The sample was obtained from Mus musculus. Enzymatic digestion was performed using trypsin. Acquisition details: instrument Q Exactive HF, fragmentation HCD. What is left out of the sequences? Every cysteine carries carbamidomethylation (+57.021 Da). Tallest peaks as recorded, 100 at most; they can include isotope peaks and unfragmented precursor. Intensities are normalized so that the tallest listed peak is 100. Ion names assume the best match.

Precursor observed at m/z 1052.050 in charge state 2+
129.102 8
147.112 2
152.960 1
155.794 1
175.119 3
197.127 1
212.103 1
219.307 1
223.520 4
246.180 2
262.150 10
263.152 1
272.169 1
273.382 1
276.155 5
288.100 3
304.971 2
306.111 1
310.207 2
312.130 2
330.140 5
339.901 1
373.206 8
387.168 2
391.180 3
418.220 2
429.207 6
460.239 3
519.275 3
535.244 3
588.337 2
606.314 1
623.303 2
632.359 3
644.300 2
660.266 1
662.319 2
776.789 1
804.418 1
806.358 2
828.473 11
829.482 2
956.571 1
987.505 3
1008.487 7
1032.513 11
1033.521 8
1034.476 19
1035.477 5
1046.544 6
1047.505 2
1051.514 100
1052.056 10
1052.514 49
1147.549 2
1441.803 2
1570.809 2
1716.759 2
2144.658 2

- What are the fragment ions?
  129.102: y1-H2O | 147.112: y1 | 276.155: y2 | 288.100: b3-H2O | 306.111: b3 | 387.168: b4-H2O | 391.180: y3 | 519.275: y4 | 632.359: y5 | 644.300: b6-H2O | 662.319: b6 | 828.473: y7 | 829.482: y7 isotope | 956.571: y8 | 1052.056: parent²⁺ | 1441.803: y12 | 1570.809: y13

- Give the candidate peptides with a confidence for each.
  MSSVKEEQDIKPVIKDEK
Confidence in the match: very high

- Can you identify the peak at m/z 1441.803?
  m/z 1441.803 is due to y12, that is, the last 12 residues (EQDIKPVIKDEK), charge 1+.

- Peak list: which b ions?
  b3 and b6.

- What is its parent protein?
  Scaffold attachment factor B2 (Safb2, Q80YR5), residues 425 to 442.